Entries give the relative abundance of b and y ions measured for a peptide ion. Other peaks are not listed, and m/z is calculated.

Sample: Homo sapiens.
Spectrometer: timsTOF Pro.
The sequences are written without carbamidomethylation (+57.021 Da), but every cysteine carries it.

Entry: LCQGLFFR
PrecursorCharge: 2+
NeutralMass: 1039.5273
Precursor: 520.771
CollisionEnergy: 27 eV
peak_list:
  639.361: 999  # y_5
  767.420: 973  # y_6
  469.256: 895  # y_3
  274.122: 686  # b_2
  582.340: 608  # y_4
  927.451: 417  # y_7

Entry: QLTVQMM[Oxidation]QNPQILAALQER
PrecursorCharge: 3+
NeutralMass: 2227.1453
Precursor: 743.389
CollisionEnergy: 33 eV
peak_list:
  570.325: 999  # b_5
  687.378: 912  # y_6
  626.854: 694  # y_11 2+
  343.198: 452  # b_3
  442.266: 452  # b_4
  800.462: 432  # y_7
  521.306: 404  # y_9 2+
  242.150: 385  # b_2
  913.547: 365  # y_8
  569.833: 325  # y_10 2+
  1041.605: 325  # y_9
  701.365: 234  # b_6
  976.459: 234  # b_8
  848.400: 194  # b_7
  1138.658: 194  # y_10
  545.304: 186  # y_4
  893.951: 186  # y_15 2+
  616.341: 147  # y_5
  1090.502: 36  # b_9

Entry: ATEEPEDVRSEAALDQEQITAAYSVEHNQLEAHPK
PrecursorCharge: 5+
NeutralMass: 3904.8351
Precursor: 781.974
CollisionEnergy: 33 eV
peak_list:
  897.942: 999  # y_16 2+
  622.276: 682  # b_11 2+
  528.230: 602  # b_5
  431.177: 563  # b_4
  871.397: 531  # b_16 2+
  694.849: 491  # y_12 2+
  811.900: 491  # y_14 2+
  776.381: 464  # y_13 2+
  749.855: 460  # b_14 2+
  244.166: 448  # y_2
  657.794: 444  # b_12 2+
  999.948: 428  # b_18 2+
  693.313: 404  # b_13 2+
  1056.490: 369  # b_19 2+
  847.418: 321  # y_15 2+
  557.754: 305  # b_10 2+
  935.919: 301  # b_17 2+
  381.224: 297  # y_3
  1018.513: 297  # y_18 2+
  1073.549: 274  # y_9
  772.300: 266  # b_7
  807.368: 266  # b_15 2+
  954.484: 266  # y_17 2+
  1083.035: 254  # y_19 2+
  1147.064: 222  # y_20 2+
  936.490: 163  # y_8
  581.304: 159  # y_5
  871.368: 147  # b_8
  452.262: 95  # y_4

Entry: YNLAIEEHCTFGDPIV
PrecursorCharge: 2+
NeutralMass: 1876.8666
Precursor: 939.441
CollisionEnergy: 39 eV
peak_list:
  328.223: 999  # y_3
  278.114: 827  # b_2
  575.319: 423  # b_5
  391.198: 392  # b_3
  1378.610: 331  # b_11
  908.418: 276  # y_8
  970.463: 276  # b_8

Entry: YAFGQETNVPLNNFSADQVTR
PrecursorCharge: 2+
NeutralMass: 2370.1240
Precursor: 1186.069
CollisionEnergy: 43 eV
peak_list:
  567.256: 999  # b_5
  696.299: 751  # b_6
  1010.458: 627  # b_9
  618.321: 611  # y_5
  439.198: 570  # b_4
  776.390: 528  # y_7
  1107.510: 454  # b_10
  1220.595: 413  # b_11
  1037.501: 363  # y_9
  1361.681: 363  # y_12
  911.389: 289  # b_8
  797.346: 256  # b_7
  1151.544: 165  # y_10

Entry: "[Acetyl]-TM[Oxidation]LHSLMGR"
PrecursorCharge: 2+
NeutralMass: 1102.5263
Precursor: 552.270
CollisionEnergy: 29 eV
peak_list:
  700.356: 999  # y_6
  363.181: 565  # y_3
  541.244: 478  # b_4
  929.422: 478  # b_8
  628.276: 424  # b_5
  563.297: 390  # y_5
  404.185: 356  # b_3
  741.360: 317  # b_6
  476.265: 307  # y_4

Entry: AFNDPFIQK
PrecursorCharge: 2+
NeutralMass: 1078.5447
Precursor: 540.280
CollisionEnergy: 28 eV
peak_list:
  632.377: 999  # y_5
  861.446: 871  # y_7
  219.113: 464  # b_2
  535.324: 388  # y_4
  448.183: 380  # b_4
  388.255: 360  # y_3
  692.304: 292  # b_6
  1008.515: 224  # y_8
  805.388: 212  # b_7
  747.404: 168  # y_6
  275.171: 84  # y_2

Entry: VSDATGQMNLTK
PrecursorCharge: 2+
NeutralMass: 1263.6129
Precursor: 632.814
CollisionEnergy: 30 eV
peak_list:
  475.287: 999  # y_4
  361.245: 991  # y_3
  302.135: 941  # b_3
  892.456: 891  # y_8
  1078.520: 874  # y_10
  791.408: 699  # y_7
  1165.552: 682  # y_11
  373.172: 624  # b_4
  606.328: 616  # y_5
  734.387: 558  # y_6
  963.493: 441  # y_9
  790.340: 425  # b_8
  904.383: 358  # b_9
  1118.515: 325  # b_11

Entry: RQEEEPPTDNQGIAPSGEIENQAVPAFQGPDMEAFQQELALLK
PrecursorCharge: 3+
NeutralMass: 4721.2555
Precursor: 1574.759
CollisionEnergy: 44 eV
peak_list:
  814.503: 999  # y_7
  672.295: 944  # b_5
  1067.038: 672  # y_19 2+
  543.252: 654  # b_4
  1295.604: 445  # b_24 2+
  444.318: 281  # y_4

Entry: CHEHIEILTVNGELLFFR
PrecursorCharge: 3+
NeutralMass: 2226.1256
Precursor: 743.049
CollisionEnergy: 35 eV
peak_list:
  460.208: 999  # b_7 2+
  564.198: 918  # b_4
  673.830: 612  # b_11 2+
  567.274: 584  # b_9 2+
  403.666: 578  # b_6 2+
  881.488: 449  # y_7
  695.424: 435  # y_5
  919.409: 163  # b_7

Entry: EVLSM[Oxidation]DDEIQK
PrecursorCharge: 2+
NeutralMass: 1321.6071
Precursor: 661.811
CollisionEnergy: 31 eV
peak_list:
  275.171: 999  # y_2
  229.118: 889  # b_2
  1094.503: 692  # y_9
  632.325: 606  # y_5
  747.352: 511  # y_6
  935.366: 433  # b_8
  517.298: 401  # y_4
  894.387: 354  # y_7
  981.419: 157  # y_8

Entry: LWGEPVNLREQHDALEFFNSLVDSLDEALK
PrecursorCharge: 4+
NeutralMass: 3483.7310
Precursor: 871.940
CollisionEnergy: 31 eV
peak_list:
  300.171: 999  # b_2
  989.515: 419  # y_9
  890.447: 407  # y_8
  260.197: 354  # y_2
  879.950: 310  # b_15 2+
  688.388: 238  # y_6
  775.420: 36  # y_7